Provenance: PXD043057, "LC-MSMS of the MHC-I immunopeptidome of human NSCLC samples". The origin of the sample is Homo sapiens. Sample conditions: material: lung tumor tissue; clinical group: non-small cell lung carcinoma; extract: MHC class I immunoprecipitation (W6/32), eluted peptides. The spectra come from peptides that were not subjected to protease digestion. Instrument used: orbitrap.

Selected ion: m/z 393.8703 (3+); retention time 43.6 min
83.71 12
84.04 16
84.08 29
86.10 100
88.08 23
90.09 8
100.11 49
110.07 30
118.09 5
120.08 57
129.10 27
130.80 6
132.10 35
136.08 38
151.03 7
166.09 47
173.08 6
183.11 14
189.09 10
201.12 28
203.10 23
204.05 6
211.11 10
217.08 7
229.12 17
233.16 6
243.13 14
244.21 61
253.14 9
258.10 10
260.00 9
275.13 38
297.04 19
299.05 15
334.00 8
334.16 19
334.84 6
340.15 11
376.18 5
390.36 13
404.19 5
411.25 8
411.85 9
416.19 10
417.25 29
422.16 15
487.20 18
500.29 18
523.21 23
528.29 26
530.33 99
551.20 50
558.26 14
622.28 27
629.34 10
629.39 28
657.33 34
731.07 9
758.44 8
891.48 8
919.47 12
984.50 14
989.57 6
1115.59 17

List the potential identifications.
HHM(+15.99)EVLREL
Match probability: 0.99

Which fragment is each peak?
y1 (132.10) | y3 (417.25) | y4 (530.33) | y5 (629.39) | y6 (758.44) | b2 (275.13) | b3 (422.16) | b4 (551.20) | y2-H2O (243.13) | b4-CH4SO (487.20) | b8-CH4SO (984.50) | a4 (523.21) | imm E-H2O (84.04) | imm L/I (86.10) | imm H (110.07)